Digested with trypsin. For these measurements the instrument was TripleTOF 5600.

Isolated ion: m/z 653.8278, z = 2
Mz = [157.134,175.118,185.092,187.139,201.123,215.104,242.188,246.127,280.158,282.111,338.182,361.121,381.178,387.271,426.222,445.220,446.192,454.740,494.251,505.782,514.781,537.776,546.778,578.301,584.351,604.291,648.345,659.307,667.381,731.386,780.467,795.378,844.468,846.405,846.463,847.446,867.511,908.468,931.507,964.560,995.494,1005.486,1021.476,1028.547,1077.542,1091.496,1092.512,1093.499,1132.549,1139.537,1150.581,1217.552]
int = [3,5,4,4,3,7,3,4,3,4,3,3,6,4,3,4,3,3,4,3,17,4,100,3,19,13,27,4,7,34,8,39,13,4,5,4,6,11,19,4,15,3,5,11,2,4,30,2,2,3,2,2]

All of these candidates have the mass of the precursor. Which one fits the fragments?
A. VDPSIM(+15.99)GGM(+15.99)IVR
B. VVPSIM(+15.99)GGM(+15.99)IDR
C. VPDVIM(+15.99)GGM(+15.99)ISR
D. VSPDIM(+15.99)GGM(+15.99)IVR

(A)

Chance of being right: 0.99
Identified fragments:
* 175.12 = y1
* 185.09 = int(PS)
* 201.12 = int(SI)
* 215.10 = b2
* 381.18 = b4-H2O
* 387.27 = y3
* 454.74 = y8++
* 514.78 = y10-CH4SO++
* 537.78 = y10-H2O++
* 546.78 = y10++
* 584.35 = y6-CH4SO
* 604.29 = y11++
* 648.35 = y6
* 659.31 = b6
* 731.39 = y7-CH4SO
* 795.38 = y7
* 844.47 = y8-CH4SO
* 908.47 = y8
* 995.49 = y9
* 1028.55 = y10-CH4SO
* 1132.55 = b11